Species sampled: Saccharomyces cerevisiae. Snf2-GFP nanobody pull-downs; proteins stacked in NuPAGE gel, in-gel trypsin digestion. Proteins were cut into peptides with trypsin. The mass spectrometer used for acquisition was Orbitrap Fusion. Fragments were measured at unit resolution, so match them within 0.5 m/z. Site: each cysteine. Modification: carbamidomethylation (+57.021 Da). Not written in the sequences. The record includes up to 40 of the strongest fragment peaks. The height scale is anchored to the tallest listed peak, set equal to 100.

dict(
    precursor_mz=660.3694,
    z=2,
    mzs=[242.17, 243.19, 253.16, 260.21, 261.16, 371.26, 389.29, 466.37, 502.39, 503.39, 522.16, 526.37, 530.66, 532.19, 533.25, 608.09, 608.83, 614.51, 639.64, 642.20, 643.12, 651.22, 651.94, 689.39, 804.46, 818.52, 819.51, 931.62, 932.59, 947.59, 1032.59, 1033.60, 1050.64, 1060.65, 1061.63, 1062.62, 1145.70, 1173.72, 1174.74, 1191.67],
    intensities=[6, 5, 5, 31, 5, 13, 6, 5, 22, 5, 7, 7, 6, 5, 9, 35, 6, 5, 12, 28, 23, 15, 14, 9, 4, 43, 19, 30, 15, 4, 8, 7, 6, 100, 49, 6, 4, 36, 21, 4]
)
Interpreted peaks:
260.21  y2
389.29  y3
502.39  y4
1050.64  y8
526.37  b4
689.39  b5
818.52  b6
931.62  b7
466.37  b7^2+
1060.65  b8
1173.72  b9
371.26  y3-H2O
614.51  y5-NH3
253.16  b2-NH3
1145.70  a9
651.22  p-H2O^2+
503.39  y4 13C
819.51  b6 13C
932.59  b7 13C
1061.63  b8 13C
1174.74  b9 13C
Peptide: LRQQYEIELK
Confidence: almost certain, 99%
Theoretical neutral mass: 1318.7245 Da; Precursor error: -0.2 ppm; Intensity explained: 70%; Backbone bonds with an ion: 7 of 9; Taxon: Saccharomyces cerevisiae; Precursor neutral mass: 1318.724 Da